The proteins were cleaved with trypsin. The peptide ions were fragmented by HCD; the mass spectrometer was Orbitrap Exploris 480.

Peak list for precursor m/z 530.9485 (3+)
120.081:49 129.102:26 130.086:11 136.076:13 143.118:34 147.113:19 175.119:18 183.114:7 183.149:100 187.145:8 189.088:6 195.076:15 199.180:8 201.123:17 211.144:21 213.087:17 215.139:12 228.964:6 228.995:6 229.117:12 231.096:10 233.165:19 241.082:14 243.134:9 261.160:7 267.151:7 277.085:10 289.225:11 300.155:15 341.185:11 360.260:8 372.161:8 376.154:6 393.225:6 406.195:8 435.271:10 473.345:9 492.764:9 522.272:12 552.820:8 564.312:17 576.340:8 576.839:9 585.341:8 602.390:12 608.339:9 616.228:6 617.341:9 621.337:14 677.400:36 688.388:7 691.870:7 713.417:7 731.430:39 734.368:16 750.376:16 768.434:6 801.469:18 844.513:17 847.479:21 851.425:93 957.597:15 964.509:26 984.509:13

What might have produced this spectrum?
EEVEM[Oxidation]LIEELAK[Methyl]K [0.90]

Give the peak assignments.
y6+: 731.430
y1-H2O+: 129.102
y1+: 147.113
y7+: 844.513
y8+: 957.597
b2-H2O+: 241.082
y5+: 602.390
y1-NH3+: 130.086
y2+: 289.225
a2+: 231.096
y4+: 473.345
y10++: 617.341
y10-H2O++: 608.339
y9++: 552.820
y3+: 360.260
y10-CH4SO++: 585.341
y6-H2O+: 713.417
b5-H2O+: 616.228

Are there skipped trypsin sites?
No.

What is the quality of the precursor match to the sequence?
Calculated m/z: 530.9480; error: +0.9 ppm.

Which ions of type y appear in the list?
y1, y2, y3, y4, y5, y6, y7, y8, y9 and y10.